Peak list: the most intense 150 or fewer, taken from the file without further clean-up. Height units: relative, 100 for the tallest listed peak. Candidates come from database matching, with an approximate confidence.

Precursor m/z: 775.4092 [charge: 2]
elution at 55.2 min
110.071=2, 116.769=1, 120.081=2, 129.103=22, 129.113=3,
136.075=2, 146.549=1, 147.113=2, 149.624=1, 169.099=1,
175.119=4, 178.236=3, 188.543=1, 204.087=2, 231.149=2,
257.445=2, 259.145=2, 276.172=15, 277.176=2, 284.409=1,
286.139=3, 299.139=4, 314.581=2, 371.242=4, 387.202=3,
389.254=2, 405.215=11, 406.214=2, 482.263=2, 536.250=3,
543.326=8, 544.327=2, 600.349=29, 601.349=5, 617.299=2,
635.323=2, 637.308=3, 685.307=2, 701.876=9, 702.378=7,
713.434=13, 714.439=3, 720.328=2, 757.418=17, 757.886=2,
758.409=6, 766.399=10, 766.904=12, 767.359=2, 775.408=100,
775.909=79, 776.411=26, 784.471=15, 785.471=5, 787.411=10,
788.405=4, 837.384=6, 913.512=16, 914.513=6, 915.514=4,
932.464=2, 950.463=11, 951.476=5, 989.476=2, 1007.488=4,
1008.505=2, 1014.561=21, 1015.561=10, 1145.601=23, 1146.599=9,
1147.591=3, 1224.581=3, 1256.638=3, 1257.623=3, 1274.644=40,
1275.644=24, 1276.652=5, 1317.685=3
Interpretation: FKEMTEALGPGTIR
Certainty: 99%
Modifications: none; Chemical formula: C68H112N18O21S; Monoisotopic mass: 1548.7970 Da; Error: +4.4 ppm; Matched intensity: 82%; Bonds covered: 11 of 13; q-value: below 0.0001; Protein: Major vault protein (Mvp, Q9EQK5); Protein positions: 795-808; Precursor neutral mass: 1548.804 Da; Residues whose order the peaks leave open: P10-G11, T12-I13
Identified fragments: 120.081 immonium F; 129.113 immonium R; 175.119 y1; 259.145 b2-NH3; 276.172 b2; 277.176 b2 isotope; 371.242 y3-H2O; 387.202 b3-H2O; 389.254 y3; 405.215 b3; 406.214 b3 isotope; 536.250 b4; 543.326 y5; 544.327 y5 isotope; 600.349 y6; 601.349 y6 isotope; 637.308 b5; 701.876 y13++; 702.378 y13++ isotope; 713.434 y7; 714.439 y7 isotope; 766.399 prec-H2O++; 766.904 prec-H2O++ isotope; 775.408 prec++; 775.909 prec++ isotope; 776.411 prec++ 2nd isotope; 784.471 y8; 785.471 y8 isotope; 837.384 b7; 913.512 y9; 914.513 y9 isotope; 915.514 y9 2nd isotope; 932.464 b8-H2O; 950.463 b8; 989.476 b9-H2O; 1007.488 b9; 1014.561 y10; 1015.561 y10 isotope; 1145.601 y11; 1146.599 y11 isotope; 1256.638 y12-H2O; 1257.623 y12-NH3; 1274.644 y12; 1275.644 y12 isotope; 1276.652 y12 2nd isotope

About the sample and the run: The sample material stems from Mus musculus. The sample: strain: MIN6; material: small extracellular vesicles from beta cells. Peptides were generated by digestion with trypsin. How were the spectra acquired? On Orbitrap Fusion Lumos, using HCD.